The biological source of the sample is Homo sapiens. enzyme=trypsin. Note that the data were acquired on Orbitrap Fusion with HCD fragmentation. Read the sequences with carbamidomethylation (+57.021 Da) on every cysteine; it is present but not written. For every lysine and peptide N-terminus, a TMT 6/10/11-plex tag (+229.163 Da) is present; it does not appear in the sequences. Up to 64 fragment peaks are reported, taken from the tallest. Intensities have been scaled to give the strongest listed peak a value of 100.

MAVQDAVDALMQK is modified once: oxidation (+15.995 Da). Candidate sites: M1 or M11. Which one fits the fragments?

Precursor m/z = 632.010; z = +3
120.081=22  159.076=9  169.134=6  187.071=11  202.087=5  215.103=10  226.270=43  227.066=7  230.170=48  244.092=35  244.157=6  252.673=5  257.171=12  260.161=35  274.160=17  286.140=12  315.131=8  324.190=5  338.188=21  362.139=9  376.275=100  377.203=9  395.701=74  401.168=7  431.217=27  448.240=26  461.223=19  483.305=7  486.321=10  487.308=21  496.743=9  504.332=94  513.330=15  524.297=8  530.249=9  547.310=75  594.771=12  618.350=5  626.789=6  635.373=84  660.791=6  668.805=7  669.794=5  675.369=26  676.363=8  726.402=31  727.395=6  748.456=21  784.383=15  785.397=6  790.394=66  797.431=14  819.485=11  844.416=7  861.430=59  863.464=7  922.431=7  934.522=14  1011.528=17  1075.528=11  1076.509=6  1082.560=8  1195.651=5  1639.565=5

It is M1, and not M11, that fits b3 at 547.310, y3 at 635.373 and b5 at 790.394. Localized to M1: M[Oxidation]AVQDAVDALMQK.

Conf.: 0.99
Assignments: 159.08: DA-CO internal, 187.07: DA internal, 215.10: VD internal, 230.17: tag ion, 244.09: QD internal, 244.16: y2-NH3++, 252.67: y2++, 286.14: DAV internal, 315.13: QDA internal, 376.28: y1, 377.20: b1, 401.17: DAVD internal, 448.24: b2, 486.32: y2-H2O, 487.31: y2-NH3, 504.33: y2, 547.31: b3, 618.35: y3-NH3, 635.37: y3, 675.37: b4, 726.40: b5-CH4SO, 748.46: y4, 790.39: b5, 797.43: b6-CH4SO, 819.49: y5, 861.43: b6, 934.52: y6, 1011.53: b8-CH4SO, 1075.53: b8, 1082.56: b9-CH4SO, 1195.65: b10-CH4SO